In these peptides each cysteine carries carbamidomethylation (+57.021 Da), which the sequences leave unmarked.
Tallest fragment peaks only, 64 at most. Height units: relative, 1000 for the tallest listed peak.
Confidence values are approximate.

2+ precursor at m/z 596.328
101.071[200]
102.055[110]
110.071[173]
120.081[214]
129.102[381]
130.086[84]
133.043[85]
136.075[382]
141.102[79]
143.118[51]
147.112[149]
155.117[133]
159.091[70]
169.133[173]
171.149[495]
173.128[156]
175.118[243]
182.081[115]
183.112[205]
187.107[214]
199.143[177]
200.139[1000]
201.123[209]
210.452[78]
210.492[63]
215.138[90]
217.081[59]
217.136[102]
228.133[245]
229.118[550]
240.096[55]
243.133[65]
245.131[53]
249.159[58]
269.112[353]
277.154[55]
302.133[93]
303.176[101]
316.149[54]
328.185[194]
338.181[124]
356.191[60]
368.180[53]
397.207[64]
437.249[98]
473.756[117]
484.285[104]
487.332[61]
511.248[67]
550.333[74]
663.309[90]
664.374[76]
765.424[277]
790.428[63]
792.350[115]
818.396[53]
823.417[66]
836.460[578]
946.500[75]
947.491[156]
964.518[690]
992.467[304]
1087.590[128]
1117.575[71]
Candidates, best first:
1. NIQATNLVYR (99%)
Mods: none
Chemical formula: C52H86N16O16
Monoisotopic mass: 1190.6408 Da
Intensity explained: 41%
Backbone bonds with an ion: 8 of 9
Residues whose order the peaks leave open: N1-I2
Matched peaks: immonium Q (101.071), immonium Y (136.075), y1 (175.118), a2 (200.139), b2 (228.133), y2 (338.181), b3 (356.191), y3 (437.249), y8-H2O^2 (473.756), b5-NH3 (511.248), y4 (550.333), y5 (664.374), y6 (765.424), y7 (836.460), y8-H2O (946.500), y8-NH3 (947.491), y8 (964.518)

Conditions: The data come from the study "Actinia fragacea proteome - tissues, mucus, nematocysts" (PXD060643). Species: Actinia fragacea. Sample details: material: nematocysts; extract: SDT buffer protein extract, trypsin digest. Digest: trypsin. The data come from Q Exactive HF.